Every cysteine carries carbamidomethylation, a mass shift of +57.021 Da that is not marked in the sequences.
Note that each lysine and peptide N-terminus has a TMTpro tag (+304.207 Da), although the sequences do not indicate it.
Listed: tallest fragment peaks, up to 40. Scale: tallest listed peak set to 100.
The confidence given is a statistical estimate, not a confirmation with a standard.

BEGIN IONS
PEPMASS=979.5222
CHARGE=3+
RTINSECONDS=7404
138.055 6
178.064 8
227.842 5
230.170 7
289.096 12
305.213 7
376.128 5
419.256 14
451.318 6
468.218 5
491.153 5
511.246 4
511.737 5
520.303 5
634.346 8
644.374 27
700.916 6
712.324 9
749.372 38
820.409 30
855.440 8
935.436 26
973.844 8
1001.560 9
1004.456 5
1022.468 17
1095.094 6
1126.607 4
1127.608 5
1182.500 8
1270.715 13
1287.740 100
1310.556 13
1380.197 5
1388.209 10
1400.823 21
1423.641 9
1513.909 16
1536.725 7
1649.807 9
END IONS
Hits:
  NTNDAN(+0.98)SCQIIIPQNQVNRK 99%
Modified residues: deamidation on N6; Theoretical neutral mass: 2935.5431 Da; Mass error: +0.6 ppm; Share of listed intensity explained: 84%; Backbone bonds with an ion: 13 of 19; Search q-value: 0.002; Measured neutral mass: 2935.545 Da
Peak labels:
ion	m/z
internal CQ	289.096
whole tag	305.213
internal SCQ	376.128
b1	419.256
y1	451.318
internal PQNQ	468.218
internal N(+0.98)SCQ	491.153
b2	520.303
b3	634.346
y8++	644.374
y9++	700.916
b4	749.372
b5	820.409
b6	935.436
precursor-NH3+++	973.844
y14++	1001.560
b7-H2O	1004.456
b7	1022.468
b8	1182.500
y8-NH3	1270.715
y8	1287.740
b9	1310.556
y9	1400.823
b10	1423.641
y10	1513.909
b11	1536.725
b12	1649.807

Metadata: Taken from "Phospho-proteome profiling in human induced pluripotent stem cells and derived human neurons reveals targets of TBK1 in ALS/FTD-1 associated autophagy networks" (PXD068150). Sample source (organism): Homo sapiens. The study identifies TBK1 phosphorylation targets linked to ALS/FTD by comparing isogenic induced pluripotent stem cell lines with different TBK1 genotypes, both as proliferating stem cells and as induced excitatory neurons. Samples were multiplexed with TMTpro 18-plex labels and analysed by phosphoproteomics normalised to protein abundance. Experimental condition: method: TMTpro 18-plex, Orbitrap HCD MS2. For digestion, trypsin was used. Peptide fragmentation: HCD.